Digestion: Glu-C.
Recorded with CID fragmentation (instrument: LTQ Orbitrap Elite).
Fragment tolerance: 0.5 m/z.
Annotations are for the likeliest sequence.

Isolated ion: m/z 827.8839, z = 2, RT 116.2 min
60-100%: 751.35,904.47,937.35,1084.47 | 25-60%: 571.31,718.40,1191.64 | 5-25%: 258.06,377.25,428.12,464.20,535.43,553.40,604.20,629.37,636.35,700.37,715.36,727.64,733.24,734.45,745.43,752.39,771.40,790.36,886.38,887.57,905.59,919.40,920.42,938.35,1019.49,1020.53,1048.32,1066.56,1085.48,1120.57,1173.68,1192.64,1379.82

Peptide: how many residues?
The peptide is 15 residues long.

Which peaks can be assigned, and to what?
{"751.35": "y7", "937.35": "y8", "904.47": "b8", "1084.47": "y9", "718.40": "b7", "1191.64": "b11", "571.31": "b6", "700.37": "b7-H2O", "1085.48": "y9 13C", "1019.49": "b9", "905.59": "b8 13C", "636.35": "y6", "938.35": "y8 13C", "886.38": "b8-H2O", "752.39": "y7 13C", "919.40": "y8-H2O", "1192.64": "b11 13C", "464.20": "y4", "553.40": "b6-H2O", "1020.53": "b9 13C", "535.43": "y5", "1120.57": "b10", "733.24": "y7-H2O", "258.06": "y2-H2O", "887.57": "b8-H2O 13C", "1066.56": "y9-H2O", "377.25": "y3", "1379.82": "b13"}

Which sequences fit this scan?
LAADSIFWDTASTQE [0.99]

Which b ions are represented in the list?
b6, b7, b8, b9, b10, b11 and b13.

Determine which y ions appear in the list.
y3, y4, y5, y6, y7, y8 and y9.

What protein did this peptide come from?
S-phase delaying protein 2 (spd2, G2TRL7), residues 74 to 88.